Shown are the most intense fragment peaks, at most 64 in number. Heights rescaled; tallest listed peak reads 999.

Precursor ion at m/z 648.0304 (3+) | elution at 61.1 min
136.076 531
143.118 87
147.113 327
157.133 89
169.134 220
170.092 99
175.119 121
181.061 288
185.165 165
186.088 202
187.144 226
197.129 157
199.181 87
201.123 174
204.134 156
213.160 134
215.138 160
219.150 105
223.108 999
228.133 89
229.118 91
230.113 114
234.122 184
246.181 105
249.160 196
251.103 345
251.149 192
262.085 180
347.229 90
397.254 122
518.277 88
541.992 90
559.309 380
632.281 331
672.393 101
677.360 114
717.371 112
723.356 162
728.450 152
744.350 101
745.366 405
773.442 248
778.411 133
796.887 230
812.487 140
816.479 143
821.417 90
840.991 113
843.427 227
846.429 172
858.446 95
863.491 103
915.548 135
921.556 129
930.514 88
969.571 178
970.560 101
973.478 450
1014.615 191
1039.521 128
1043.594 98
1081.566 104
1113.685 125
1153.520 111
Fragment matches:
147.113	y1
204.134	y2
262.085	b2
541.992	y16^3
812.487	y16^2
816.479	y7
840.991	y17^2
915.548	y8
1014.615	y9
1113.685	y10
Best candidate: NM(ox)GPAGATLVVVKEEILGK - probable
Molecular formula: C85H148N22O27S; Calculated mass: 1941.0605 Da; Intensity explained: 14%; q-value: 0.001; Order not fixed by the main ion series: N1-M2, P4-L9, K13-L17

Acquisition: Taxon: Maribacter sp. MAR_2009_72. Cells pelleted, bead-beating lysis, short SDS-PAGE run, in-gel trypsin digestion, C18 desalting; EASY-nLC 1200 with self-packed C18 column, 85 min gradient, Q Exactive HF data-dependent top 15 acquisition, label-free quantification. Conditions of this sample: strain: MAR_2009_72 (DSM 29384); material: cells; medium: HaHa_100V with 0.3 g/L casamino acids; treatment: galactose; dose: 2 g/L; time: harvest at OD600 0.25. Enzymatic digestion was performed using trypsin. Recorded with HCD fragmentation (instrument: Q Exactive HF).